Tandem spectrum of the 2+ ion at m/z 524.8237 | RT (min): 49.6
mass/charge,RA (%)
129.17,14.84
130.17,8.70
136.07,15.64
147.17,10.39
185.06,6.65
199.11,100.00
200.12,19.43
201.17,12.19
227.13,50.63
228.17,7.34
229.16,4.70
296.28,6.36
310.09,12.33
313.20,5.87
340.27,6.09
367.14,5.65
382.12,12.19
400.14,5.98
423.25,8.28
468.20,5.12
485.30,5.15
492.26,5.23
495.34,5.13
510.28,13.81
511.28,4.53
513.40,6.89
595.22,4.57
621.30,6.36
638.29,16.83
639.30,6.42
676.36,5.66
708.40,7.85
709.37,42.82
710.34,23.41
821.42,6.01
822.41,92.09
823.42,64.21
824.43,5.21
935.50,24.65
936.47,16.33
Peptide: ILLAQSLYK (confidence 99%)
Monoisotopic mass: 1047.6328 Da | Bond coverage: 8 of 8 | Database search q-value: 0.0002 | Protein match: Exportin-2 (cse1l.S, A0A1L8ELC5) | Residues: 926-934 | Precursor neutral mass: 1047.633 Da | Order not fixed by the main ion series: none
Peaks accounted for: y1 = 147.17 | y2 = 310.09 | y3 = 423.25 | y4 = 510.28 | y5 = 638.29 | y6 = 709.37 | y7 = 822.41 | y8 = 935.50 | y8(2+) = 468.20 | b2 = 227.13 | b3 = 340.27 | y1-H2O = 129.17 | y4-H2O = 492.26 | y5-NH3 = 621.30 | a2 = 199.11 | immonium Y = 136.07 | y5 M+1 = 639.30 | y6 M+1 = 710.34 | y8 M+1 = 936.47

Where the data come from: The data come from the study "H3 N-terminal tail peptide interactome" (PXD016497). The sample under study is from Xenopus laevis. Protease: trypsin. These are HCD spectra acquired on Orbitrap Fusion. MS2 resolution: low (0.5 m/z tolerance).